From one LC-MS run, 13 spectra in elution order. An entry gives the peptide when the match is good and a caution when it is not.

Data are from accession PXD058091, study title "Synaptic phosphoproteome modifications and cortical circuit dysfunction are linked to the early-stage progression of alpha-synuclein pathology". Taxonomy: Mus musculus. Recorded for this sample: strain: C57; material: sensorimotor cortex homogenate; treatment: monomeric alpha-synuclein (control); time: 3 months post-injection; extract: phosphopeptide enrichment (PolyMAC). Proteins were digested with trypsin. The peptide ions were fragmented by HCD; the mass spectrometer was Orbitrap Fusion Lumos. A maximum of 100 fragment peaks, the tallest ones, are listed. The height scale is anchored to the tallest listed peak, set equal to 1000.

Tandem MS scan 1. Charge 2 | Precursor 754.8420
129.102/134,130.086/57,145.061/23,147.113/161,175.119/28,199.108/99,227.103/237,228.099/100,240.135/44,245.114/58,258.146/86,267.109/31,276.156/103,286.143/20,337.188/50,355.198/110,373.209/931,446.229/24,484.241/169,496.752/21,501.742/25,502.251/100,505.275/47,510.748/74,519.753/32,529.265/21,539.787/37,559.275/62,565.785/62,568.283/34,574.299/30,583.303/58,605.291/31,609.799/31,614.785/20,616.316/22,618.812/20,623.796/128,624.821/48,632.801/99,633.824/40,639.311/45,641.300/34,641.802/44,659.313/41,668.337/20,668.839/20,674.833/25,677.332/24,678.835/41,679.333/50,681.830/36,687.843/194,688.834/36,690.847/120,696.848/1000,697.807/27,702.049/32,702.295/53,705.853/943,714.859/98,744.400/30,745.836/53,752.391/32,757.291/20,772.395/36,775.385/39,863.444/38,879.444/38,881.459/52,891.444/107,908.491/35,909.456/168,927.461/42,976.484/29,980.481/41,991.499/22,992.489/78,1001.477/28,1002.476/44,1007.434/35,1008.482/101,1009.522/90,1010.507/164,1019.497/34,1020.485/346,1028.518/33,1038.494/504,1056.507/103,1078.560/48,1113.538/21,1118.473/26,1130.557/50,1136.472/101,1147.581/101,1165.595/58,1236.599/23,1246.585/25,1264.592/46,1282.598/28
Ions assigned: {"147.113": "y1 +K", "276.156": "y2 +E", "373.209": "y3 +P", "502.251": "y4 +E", "639.311": "y5 +H", "752.391": "y6 +L", "908.491": "y7 +R", "505.275": "y8^2 +T", "145.061": "b2 +GS", "757.291": "b7", "1007.434": "b9 +LH", "1136.472": "b10 +E", "129.102": "y1-H2O", "130.086": "y1-NH3", "258.146": "y2-H2O", "355.198": "y3-H2O", "484.241": "y4-H2O", "1078.560": "y9-H3PO4", "539.787": "y9-H3PO4^2", "1165.595": "y10-H3PO4", "583.303": "y10-H3PO4^2", "633.824": "y11-H3PO4^2", "228.099": "b3-H2O", "659.313": "b7-H3PO4", "772.395": "b8-H3PO4", "909.456": "b9-H3PO4", "1038.494": "b10-H3PO4", "1118.473": "b10-H2O", "519.753": "b10-H3PO4^2", "568.283": "b11-H3PO4^2", "1264.592": "b12-H3PO4", "632.801": "b12-H3PO4^2", "705.853": "p-H3PO4^2", "745.836": "p-H2O^2", "199.108": "int EP-CO", "227.103": "int EP", "267.109": "int HE"}
Rank 1: GSTSS[Phospho]TRLHEPEK [95%]

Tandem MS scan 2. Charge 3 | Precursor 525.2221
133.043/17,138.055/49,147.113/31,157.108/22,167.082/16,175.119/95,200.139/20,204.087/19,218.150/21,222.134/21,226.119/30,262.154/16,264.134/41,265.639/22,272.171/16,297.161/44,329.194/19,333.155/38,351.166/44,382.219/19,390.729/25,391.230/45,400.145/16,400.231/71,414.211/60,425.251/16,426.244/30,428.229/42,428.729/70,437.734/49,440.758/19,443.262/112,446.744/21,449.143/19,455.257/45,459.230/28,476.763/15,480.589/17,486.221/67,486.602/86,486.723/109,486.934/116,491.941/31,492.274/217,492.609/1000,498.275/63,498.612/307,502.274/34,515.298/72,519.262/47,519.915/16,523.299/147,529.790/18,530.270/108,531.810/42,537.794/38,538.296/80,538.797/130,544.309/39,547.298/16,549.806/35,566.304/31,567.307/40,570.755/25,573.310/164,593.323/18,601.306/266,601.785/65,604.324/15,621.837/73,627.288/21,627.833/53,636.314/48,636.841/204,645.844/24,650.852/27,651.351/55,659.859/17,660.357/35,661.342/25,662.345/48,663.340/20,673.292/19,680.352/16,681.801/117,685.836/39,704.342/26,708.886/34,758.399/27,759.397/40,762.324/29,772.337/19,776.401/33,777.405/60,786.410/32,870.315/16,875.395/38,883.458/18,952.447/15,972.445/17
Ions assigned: {"147.113": "y1 +K", "218.150": "y2 +A", "443.262": "y5 +PGA", "222.134": "y5^2", "544.309": "y6 +T", "704.342": "y7 +C[Carbamidomethyl]", "400.145": "b6^2", "870.315": "b7 +A", "200.139": "y2-H2O", "601.785": "y12-H3PO4^2", "681.801": "y13-H3PO4^2", "772.337": "b7-H3PO4", "333.155": "a3", "133.043": "immonium C(cam)"}
Rank 1: LC[Carbamidomethyl]SRDS[Phospho]AC[Carbamidomethyl]TPGAAK [60%]; else LC[Carbamidomethyl]S[Phospho]RDSAC[Carbamidomethyl]TPGAAK [30%]

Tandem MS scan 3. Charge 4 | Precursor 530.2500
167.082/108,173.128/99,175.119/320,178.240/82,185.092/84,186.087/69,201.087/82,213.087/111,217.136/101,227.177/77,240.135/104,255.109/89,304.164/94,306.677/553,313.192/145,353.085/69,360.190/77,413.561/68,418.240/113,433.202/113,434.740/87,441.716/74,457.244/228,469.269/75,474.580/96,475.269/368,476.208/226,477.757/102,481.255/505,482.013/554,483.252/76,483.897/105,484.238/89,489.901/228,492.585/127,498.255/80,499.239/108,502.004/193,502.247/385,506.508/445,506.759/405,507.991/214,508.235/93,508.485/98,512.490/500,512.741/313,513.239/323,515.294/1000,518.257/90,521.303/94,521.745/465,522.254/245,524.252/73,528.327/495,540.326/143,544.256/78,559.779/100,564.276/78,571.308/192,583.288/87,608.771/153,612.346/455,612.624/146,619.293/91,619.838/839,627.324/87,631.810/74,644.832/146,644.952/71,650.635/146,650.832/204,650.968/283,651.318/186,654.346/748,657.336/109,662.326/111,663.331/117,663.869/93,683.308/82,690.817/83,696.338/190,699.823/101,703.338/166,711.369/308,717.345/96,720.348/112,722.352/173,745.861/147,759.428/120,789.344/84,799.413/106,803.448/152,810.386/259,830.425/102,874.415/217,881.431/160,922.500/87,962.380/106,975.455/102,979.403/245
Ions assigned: {"175.119": "y1 +R", "304.164": "y2 +E", "433.202": "y3 +E", "619.293": "y4 +W", "631.810": "y9^2", "696.338": "y10^2 +E", "745.861": "y11^2 +V", "810.386": "y12^2 +E", "564.276": "y13^3 +A", "874.415": "y14^2 +G", "583.288": "y14^3", "975.455": "y16^2 +DS", "650.635": "y16^3", "512.490": "y17^4 +P", "699.823": "b13^2", "690.817": "b13-H2O^2", "512.741": "y17^4 iso1", "650.968": "y16^3 iso1"}
Rank 1: APDSGAEVEREKETWEER [90%]

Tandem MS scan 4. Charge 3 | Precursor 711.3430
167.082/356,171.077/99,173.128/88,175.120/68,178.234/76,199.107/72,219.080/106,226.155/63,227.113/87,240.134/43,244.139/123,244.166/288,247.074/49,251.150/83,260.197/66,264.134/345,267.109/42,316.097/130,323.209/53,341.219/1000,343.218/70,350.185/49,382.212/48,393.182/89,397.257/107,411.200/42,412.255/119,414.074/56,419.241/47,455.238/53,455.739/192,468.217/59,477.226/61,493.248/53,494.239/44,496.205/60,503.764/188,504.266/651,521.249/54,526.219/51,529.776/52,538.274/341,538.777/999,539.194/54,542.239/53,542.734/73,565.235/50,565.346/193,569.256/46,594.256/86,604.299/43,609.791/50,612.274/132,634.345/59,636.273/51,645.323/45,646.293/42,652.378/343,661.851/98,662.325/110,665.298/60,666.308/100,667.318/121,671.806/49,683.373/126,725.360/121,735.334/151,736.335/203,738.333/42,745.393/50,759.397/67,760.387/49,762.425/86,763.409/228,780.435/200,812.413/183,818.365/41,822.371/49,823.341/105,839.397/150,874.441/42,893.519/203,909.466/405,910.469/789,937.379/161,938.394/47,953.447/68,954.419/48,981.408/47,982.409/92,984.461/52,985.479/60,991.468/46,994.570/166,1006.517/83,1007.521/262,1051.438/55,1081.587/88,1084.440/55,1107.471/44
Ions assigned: {"260.197": "y2 +LK", "397.257": "y3 +H", "565.346": "y5 +PA", "652.378": "y6 +S", "780.435": "y7 +Q", "893.519": "y8 +L", "994.570": "y9 +T", "1081.587": "y10 +S", "244.139": "b2 +SR", "823.341": "b7", "937.379": "b8 +N", "1051.438": "b9 +N", "526.219": "b9^2", "762.425": "y7-H2O", "763.409": "y7-NH3", "382.212": "y7-NH3^2", "760.387": "y14-H2O^2", "227.113": "b2-NH3", "411.200": "b4-NH3", "612.274": "b6-H3PO4", "725.360": "b7-H3PO4", "839.397": "b8-H3PO4", "953.447": "b9-H3PO4", "477.226": "b9-H3PO4^2", "984.461": "b18-H2O^2", "419.241": "int PAHL"}
Rank 1: SRPSS[Phospho]DLNNSTLQSPAHLK [55%]; else SRPS[Phospho]SDLNNSTLQSPAHLK [40%]

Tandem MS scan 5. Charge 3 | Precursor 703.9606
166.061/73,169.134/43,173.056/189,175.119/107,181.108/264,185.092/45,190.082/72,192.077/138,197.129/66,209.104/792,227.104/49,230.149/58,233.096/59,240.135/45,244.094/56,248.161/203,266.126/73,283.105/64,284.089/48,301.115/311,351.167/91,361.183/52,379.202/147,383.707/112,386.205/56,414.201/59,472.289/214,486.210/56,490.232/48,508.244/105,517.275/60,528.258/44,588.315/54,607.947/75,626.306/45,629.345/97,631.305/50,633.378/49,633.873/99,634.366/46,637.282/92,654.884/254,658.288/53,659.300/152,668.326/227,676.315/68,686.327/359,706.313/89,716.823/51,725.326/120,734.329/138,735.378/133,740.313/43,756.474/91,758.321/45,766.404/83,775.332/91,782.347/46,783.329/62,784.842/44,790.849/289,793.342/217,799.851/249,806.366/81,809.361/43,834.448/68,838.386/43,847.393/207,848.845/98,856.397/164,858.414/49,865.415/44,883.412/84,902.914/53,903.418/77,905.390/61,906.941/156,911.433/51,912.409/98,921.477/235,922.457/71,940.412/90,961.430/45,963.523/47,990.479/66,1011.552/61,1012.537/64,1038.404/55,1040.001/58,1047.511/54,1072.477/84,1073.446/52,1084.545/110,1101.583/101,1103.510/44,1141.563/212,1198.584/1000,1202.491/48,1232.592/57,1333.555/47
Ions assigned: {"248.161": "y2 +TK", "379.202": "y3 +M", "508.244": "y4 +E", "637.282": "y5 +E", "1038.404": "y8 +FSS[Phospho]", "783.329": "y12^2", "848.845": "y13^2 +M", "905.390": "y14^2 +L", "173.056": "b2 +GD", "301.115": "b3 +Q", "414.201": "b4 +L", "1072.477": "b9", "230.149": "y2-H2O", "361.183": "y3-H2O", "490.232": "y4-H2O", "706.313": "y6-H3PO4", "793.342": "y7-H3PO4", "940.412": "y8-H3PO4", "734.329": "y12-H3PO4^2", "799.851": "y13-H3PO4^2", "856.397": "y14-H3PO4^2", "283.105": "b3-H2O", "284.089": "b3-NH3", "386.205": "a4", "528.258": "int NRQE"}
Rank 1: GDQLMNRQEFSS[Phospho]EEMTK [70%]; else GDQLMNRQEFS[Phospho]SEEMTK [30%]

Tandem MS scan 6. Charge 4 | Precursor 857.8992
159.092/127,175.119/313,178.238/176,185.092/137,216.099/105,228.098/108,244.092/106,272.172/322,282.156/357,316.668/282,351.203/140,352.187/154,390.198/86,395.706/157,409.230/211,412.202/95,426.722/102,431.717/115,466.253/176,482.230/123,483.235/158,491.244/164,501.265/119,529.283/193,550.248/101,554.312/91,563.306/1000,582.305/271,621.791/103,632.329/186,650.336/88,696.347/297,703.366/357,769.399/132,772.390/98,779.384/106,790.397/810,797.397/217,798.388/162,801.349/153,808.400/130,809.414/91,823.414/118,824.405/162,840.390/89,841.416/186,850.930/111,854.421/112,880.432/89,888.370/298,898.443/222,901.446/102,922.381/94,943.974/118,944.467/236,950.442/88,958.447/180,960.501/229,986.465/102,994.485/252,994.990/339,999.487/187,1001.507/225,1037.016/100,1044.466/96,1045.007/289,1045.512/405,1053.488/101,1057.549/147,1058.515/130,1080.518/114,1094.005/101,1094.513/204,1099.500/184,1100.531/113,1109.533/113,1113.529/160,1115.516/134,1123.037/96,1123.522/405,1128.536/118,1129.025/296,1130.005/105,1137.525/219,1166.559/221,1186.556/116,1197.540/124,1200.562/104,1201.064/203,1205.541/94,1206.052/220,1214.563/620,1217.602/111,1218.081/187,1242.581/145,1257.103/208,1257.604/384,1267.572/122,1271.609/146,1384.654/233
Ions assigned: {"175.119": "y1 +R", "409.230": "y3 +PH", "466.253": "y4 +G", "563.306": "y5 +P", "282.156": "y5^2", "801.349": "y7 +AS[Phospho]", "888.370": "y8 +S", "483.235": "b3 +RYY", "582.305": "b4 +V", "696.347": "b5 +N", "797.397": "b6 +T", "898.443": "b7 +T", "999.487": "b8 +T", "1113.529": "b9 +N", "1242.581": "b10 +E", "621.791": "b10^2", "958.447": "b15^2", "1094.005": "b18^2 +PSS", "1137.525": "b19^2 +S", "1214.563": "b21^2 +PG", "632.329": "y6-H3PO4", "316.668": "y6-H3PO4^2", "703.366": "y7-H3PO4", "352.187": "y7-H3PO4^2", "790.397": "y8-H3PO4", "395.706": "y8-H3PO4^2", "960.501": "y10-H3PO4", "1057.549": "y11-H3PO4", "529.283": "y11-H3PO4^2", "850.930": "y17-H3PO4^2", "943.974": "y18-H3PO4^2", "994.485": "y19-H3PO4^2", "1045.007": "y20-H3PO4^2", "1109.533": "y21-H3PO4^2", "1166.559": "y22-H3PO4^2", "779.384": "b6-H2O", "390.198": "b6-H2O^2", "880.432": "b7-H2O", "491.244": "b8-H2O^2", "1128.536": "b19-H2O^2", "1129.025": "b19-NH3^2", "1205.541": "b21-H2O^2", "1206.052": "b21-NH3^2", "1384.654": "b25-H3PO4^2", "554.312": "a4", "769.399": "a6", "185.092": "int PS", "216.099": "int NT", "244.092": "int NE", "159.092": "immonium W", "994.990": "y19-H3PO4^2 iso1", "1045.512": "y20-H3PO4^2 iso1", "1094.513": "b18^2 iso1"}
Rank 1: RYYVNTTTNETTWERPSSSPGISAS[Phospho]PGPHR [99%]

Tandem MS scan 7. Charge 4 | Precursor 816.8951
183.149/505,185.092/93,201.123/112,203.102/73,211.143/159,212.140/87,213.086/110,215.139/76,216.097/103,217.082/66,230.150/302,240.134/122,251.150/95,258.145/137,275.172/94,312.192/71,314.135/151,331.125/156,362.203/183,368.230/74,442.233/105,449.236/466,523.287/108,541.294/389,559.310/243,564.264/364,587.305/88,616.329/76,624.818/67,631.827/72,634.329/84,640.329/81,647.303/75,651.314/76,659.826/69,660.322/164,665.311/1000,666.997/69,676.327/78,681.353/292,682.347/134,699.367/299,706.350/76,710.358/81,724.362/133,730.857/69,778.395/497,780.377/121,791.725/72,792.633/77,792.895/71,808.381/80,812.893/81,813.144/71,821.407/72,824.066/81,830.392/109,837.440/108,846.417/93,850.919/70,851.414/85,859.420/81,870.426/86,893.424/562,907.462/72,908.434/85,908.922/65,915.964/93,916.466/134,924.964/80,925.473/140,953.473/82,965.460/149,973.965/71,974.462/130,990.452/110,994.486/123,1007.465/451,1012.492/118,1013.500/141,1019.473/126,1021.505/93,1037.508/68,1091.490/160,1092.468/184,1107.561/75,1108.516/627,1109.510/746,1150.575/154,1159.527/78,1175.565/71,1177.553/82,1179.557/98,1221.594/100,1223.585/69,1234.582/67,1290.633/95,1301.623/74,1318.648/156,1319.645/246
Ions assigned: {"275.172": "y2 +QK", "362.203": "y3 +S", "449.236": "y4 +S", "564.264": "y5 +D", "665.311": "y6 +T", "778.395": "y7 +I", "893.424": "y8 +D", "1007.465": "y9 +N", "1108.516": "y10 +T", "1221.594": "y11 +I", "1318.648": "y12 +P", "659.826": "y12^2", "1021.505": "y18^2", "559.310": "b5", "616.329": "b6 +G", "973.965": "b17^2", "258.145": "y2-NH3", "647.303": "y6-H2O", "1091.490": "y10-NH3", "1301.623": "y12-NH3", "651.314": "y12-NH3^2", "213.086": "b2-H2O", "314.135": "b3-H2O", "442.233": "b4-H2O", "541.294": "b5-H2O", "699.367": "b7-H3PO4", "1012.492": "b10-H3PO4", "1092.468": "b10-H2O", "631.827": "b12-H3PO4^2", "924.964": "b17-H3PO4^2", "203.102": "a2", "183.149": "int LP-CO", "211.143": "int LP", "212.140": "int TK-H2O", "215.139": "int IT", "216.097": "int TN", "217.082": "int TD", "230.150": "int TK", "251.150": "int IH", "312.192": "int PIT", "331.125": "int TND", "925.473": "b17-H3PO4^2 iso1", "974.462": "b17^2 iso1", "1013.500": "b10-H3PO4 iso1", "1109.510": "y10 iso1", "1319.645": "y12 iso1"}
Rank 1: ETTKVGT[Phospho]PTDIHSEKELPITNDITDSSQK [90%]; else ETTKVGTPT[Phospho]DIHSEKELPITNDITDSSQK [5%]

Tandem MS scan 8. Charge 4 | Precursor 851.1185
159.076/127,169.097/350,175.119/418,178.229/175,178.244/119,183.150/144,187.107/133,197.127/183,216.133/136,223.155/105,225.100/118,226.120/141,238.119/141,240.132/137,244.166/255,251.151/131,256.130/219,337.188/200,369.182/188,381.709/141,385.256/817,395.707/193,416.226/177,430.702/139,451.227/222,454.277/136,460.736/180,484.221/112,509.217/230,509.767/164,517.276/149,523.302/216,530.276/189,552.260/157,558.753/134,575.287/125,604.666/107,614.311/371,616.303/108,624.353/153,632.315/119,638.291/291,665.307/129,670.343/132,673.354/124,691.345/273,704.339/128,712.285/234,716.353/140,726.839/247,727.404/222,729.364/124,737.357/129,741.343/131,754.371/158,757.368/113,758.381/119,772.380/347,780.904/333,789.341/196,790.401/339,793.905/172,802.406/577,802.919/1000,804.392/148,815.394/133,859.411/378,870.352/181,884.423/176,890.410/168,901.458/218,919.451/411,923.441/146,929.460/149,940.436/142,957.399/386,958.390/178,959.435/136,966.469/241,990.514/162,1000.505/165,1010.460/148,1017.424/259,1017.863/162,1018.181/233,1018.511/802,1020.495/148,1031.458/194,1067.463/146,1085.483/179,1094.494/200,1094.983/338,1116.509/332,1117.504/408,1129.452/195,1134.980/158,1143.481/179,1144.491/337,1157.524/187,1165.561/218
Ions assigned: {"175.119": "y1 +R", "385.256": "y3 +PL", "552.260": "y4 +S[Phospho]", "712.285": "y5 +C[Carbamidomethyl]", "870.352": "y7 +GT", "957.399": "y8 +S", "1129.452": "y10 +GD", "1143.481": "y22^2", "216.133": "b2 +SK", "1017.424": "b8", "509.217": "b8^2", "1116.509": "b9 +V", "558.753": "b9^2", "454.277": "y4-H3PO4", "614.311": "y5-H3PO4", "772.380": "y7-H3PO4", "859.411": "y8-H3PO4", "1031.458": "y10-H3PO4", "1010.460": "y20-H3PO4^2", "1094.494": "y22-H3PO4^2", "1134.980": "y22-NH3^2", "691.345": "b6-H3PO4", "790.401": "b7-H3PO4", "395.707": "b7-H3PO4^2", "919.451": "b8-H3PO4", "1018.511": "b9-H3PO4", "509.767": "b9-H3PO4^2", "726.839": "b13-H2O^2", "238.119": "int PAS-H2O", "256.130": "int PAS", "1117.504": "b9 iso1"}
Rank 1: SKKYS[Phospho]DVEVPASVTGHSFASDGDSGTC[Carbamidomethyl]S[Phospho]PLR [65%]; else S[Phospho]KKYSDVEVPASVTGHSFASDGDSGTC[Carbamidomethyl]S[Phospho]PLR [25%]

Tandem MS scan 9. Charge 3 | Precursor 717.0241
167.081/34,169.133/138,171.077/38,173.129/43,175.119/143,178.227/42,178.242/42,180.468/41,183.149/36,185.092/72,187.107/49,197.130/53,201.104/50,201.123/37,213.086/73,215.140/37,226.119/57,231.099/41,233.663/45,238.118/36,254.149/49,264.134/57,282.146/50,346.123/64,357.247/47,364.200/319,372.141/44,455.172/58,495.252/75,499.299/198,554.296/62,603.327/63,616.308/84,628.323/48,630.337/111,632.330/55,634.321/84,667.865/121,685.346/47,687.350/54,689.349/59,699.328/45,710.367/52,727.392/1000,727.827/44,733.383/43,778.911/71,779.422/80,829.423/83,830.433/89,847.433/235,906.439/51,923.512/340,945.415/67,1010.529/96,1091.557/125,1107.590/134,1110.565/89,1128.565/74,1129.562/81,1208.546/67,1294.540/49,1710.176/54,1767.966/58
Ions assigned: {"175.119": "y1 +R", "499.299": "y5", "630.337": "y6 +M", "727.392": "y7 +P", "364.200": "y7^2", "923.512": "y9 +PV", "1107.590": "y11 +PS", "554.296": "y11^2", "778.911": "y16^2", "945.415": "b10", "710.367": "y7-NH3", "495.252": "b6-H3PO4", "847.433": "b10-H3PO4", "1128.565": "b13-H3PO4", "1208.546": "b13-H2O", "167.081": "int PS-H2O", "169.133": "int PV-CO", "185.092": "int PS", "197.130": "int PV", "226.119": "int GPA", "264.134": "int PPS-H2O", "282.146": "int PPS", "1129.562": "b13-H3PO4 iso1"}
Rank 1: ASGPLS[Phospho]PPTGPPSPVPMGPAVR [75%]; else AS[Phospho]GPLSPPTGPPSPVPMGPAVR [10%]

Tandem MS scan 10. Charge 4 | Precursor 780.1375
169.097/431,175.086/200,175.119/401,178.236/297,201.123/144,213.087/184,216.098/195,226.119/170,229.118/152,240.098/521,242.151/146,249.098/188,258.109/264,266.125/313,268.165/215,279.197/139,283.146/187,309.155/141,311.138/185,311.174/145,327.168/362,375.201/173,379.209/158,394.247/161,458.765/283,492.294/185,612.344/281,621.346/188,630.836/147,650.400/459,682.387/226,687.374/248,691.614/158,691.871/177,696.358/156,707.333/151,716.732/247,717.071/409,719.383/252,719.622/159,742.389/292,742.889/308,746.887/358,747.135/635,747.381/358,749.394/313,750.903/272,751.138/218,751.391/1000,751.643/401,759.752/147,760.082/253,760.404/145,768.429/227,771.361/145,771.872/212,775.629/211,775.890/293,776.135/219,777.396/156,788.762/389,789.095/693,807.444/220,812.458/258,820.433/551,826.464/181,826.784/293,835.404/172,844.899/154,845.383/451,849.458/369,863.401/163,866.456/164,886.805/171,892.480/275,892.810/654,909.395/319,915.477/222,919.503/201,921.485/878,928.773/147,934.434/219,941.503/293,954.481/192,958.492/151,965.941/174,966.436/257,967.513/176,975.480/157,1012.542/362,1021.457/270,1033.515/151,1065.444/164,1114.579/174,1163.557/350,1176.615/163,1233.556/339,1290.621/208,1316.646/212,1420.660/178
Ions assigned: {"175.119": "y1 +R", "279.197": "y4^2 +LLR", "394.247": "y6^2 +TE", "458.765": "y7^2 +E", "750.903": "y12^2", "807.444": "y13^2 +L", "716.732": "y17^3", "759.752": "y18^3 +E", "788.762": "y19^3 +S", "826.464": "y20^3 +L", "258.109": "b2 +EQ", "742.389": "y12-NH3^2", "240.098": "b2-H2O", "775.629": "p-H2O^4", "775.890": "p-NH3^4", "717.071": "y17^3 iso1", "742.889": "y12-NH3^2 iso1", "760.082": "y18^3 iso1", "776.135": "p-NH3^4 iso1", "789.095": "y19^3 iso1"}
Rank 1: EQS[Phospho]ESLSELRQHLQLVEDETELLRR [40%]; else EQSES[Phospho]LSELRQHLQLVEDETELLRR [35%]; else EQSESLS[Phospho]ELRQHLQLVEDETELLRR [15%]
Likely also present: HQILEQAVEDYAETVHQLSK [z=3] - b2 266.125, b3 379.209, b4 492.294, y5 612.344, b6 749.394, y7 812.458, b7 820.433, b8 919.503, y8 941.503, y9 1012.542

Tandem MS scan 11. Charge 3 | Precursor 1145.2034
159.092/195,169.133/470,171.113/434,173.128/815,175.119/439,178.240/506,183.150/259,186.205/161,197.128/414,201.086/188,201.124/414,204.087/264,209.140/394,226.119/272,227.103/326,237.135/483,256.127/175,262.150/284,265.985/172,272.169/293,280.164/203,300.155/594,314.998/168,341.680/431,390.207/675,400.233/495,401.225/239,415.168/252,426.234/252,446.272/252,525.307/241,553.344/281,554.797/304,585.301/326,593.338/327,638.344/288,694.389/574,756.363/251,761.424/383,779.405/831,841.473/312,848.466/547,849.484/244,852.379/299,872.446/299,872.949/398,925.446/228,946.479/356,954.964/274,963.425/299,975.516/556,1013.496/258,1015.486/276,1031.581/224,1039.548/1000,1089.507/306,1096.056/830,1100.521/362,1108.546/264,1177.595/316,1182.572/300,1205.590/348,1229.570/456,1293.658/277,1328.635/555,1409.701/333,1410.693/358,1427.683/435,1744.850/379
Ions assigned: {"175.119": "y1 +R", "262.150": "y2 +S", "446.272": "y4 +AL", "593.338": "y5 +F", "694.389": "y6 +T", "841.473": "y7 +F", "1039.548": "y9 +PT", "237.135": "b2 +HV", "761.424": "b8", "848.466": "b9 +S", "1409.701": "b15", "554.797": "y10-H3PO4^2", "1013.496": "b21-H2O^2", "209.140": "a2", "256.127": "int PAS", "426.234": "int PASAV", "525.307": "int PASAVV", "1410.693": "b15 iso1"}
Rank 1: HVPASAVVSSAMNSAPVLGTS[Phospho]PSS[Phospho]PTFTFALSR [25%]; else HVPASAVVSS[Phospho]AMNS[Phospho]APVLGTSPSSPTFTFALSR [10%]; else HVPASAVVSS[Phospho]AMNSAPVLGTSPSS[Phospho]PTFTFALSR [10%]; else HVPASAVVSSAMNSAPVLGT[Phospho]SPSS[Phospho]PTFTFALSR [5%]
Likely also present: WGEAGAEYVVESTGVFTTMEK [z=2] - y6 756.363, b9 963.425, y11 1229.570, y12 1328.635

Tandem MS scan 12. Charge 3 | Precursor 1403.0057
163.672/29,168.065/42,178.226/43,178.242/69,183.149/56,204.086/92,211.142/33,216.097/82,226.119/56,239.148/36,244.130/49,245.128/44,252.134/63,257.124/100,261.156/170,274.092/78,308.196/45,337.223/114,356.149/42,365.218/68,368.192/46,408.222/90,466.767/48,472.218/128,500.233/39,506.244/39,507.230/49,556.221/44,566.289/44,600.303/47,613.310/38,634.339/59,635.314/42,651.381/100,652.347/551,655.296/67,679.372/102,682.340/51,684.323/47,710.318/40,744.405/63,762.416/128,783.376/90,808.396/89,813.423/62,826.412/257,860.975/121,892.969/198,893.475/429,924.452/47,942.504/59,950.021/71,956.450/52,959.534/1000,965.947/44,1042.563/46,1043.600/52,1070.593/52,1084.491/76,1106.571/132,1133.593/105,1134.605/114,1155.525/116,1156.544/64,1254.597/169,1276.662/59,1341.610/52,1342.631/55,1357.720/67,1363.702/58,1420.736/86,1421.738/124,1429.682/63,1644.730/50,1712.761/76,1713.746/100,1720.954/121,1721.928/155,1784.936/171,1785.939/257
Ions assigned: {"261.156": "y2 +NK", "408.222": "y3 +F", "652.347": "y5 +PF", "959.534": "y8 +PPL", "1106.571": "y9 +M[Oxidation]", "1276.662": "y11 +GL", "1363.702": "y12 +S", "1420.736": "y13 +G", "1784.936": "y17", "892.969": "y17^2", "216.097": "b2 +SQ", "472.218": "b4 +QQ", "600.303": "b5 +K", "826.412": "b7 +PE", "1084.491": "b9 +EE", "1155.525": "b10 +A", "1254.597": "b11 +V", "1341.610": "b12 +S", "244.130": "y2-NH3", "635.314": "y5-NH3", "942.504": "y8-NH3", "860.975": "y17-CH4SO^2", "808.396": "b7-H2O", "1712.761": "b16-H3PO4", "183.149": "int IP-CO", "211.142": "int IP", "245.128": "int PF", "252.134": "int PGP", "257.124": "int QQ", "308.196": "int PPL", "365.218": "int IPGP", "500.233": "int PTATE", "556.221": "int PEEEA", "655.296": "int PEEEAV", "1421.738": "y13 iso1", "1785.939": "y17 iso1"}
Rank 1: SQQQKPEEEAVSSSQS[Phospho]PTATEIPGPLGSGLM[Oxidation]PPLPFFNK [55%]; else SQQQKPEEEAVSSS[Phospho]QSPTATEIPGPLGSGLM[Oxidation]PPLPFFNK [10%]; else SQQQKPEEEAVSS[Phospho]SQSPTATEIPGPLGSGLM[Oxidation]PPLPFFNK [5%]; else SQQQKPEEEAVSSSQSPTAT[Phospho]EIPGPLGSGLM[Oxidation]PPLPFFNK [5%]

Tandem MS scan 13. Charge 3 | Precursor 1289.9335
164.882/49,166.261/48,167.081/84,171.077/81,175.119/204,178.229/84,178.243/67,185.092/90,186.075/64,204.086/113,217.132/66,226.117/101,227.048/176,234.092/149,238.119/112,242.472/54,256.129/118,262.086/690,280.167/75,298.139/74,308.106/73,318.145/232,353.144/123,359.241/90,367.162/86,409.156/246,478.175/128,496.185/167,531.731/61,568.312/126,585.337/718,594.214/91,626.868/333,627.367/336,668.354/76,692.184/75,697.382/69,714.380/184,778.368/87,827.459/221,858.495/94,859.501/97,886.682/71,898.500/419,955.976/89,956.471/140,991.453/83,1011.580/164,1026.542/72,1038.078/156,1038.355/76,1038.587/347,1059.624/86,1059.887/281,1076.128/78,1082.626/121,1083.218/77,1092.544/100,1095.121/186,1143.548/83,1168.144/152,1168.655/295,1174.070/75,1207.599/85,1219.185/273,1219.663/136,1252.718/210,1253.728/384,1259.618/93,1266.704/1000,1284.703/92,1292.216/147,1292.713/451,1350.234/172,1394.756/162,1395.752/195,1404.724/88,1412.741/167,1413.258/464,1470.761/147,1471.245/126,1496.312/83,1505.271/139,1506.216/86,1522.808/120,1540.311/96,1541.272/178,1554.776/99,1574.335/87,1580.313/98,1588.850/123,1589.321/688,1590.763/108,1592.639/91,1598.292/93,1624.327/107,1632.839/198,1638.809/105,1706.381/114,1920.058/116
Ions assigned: {"175.119": "y1 +R", "359.241": "y3 +AL", "585.337": "y5 +PE", "714.380": "y6 +E", "827.459": "y7 +L", "898.500": "y8 +A", "1011.580": "y9 +L", "1082.626": "y10 +A", "1266.704": "y12 +PS", "1394.756": "y13 +Q", "1522.808": "y14 +Q", "1038.078": "y19^2", "1168.144": "y21^2 +FL", "1292.216": "y23^2 +FT", "1598.292": "y29^2", "262.086": "b2 +TC[Carbamidomethyl]", "409.156": "b3 +F", "568.312": "y5-NH3", "1412.741": "y26-H3PO4^2", "478.175": "b4-H3PO4", "234.092": "a2", "238.119": "int PAS-H2O", "256.129": "int PAS", "298.139": "int PEA", "1038.587": "y19^2 iso1", "1168.655": "y21^2 iso1", "1395.752": "y13 iso1"}
Rank 1: TC[Carbamidomethyl]FS[Phospho]PASDGS[Phospho]DFTFLRPLSVQQPSALALEPEALR [45%]; else TC[Carbamidomethyl]FSPAS[Phospho]DGS[Phospho]DFTFLRPLSVQQPSALALEPEALR [40%]; else TC[Carbamidomethyl]FS[Phospho]PAS[Phospho]DGSDFTFLRPLSVQQPSALALEPEALR [10%]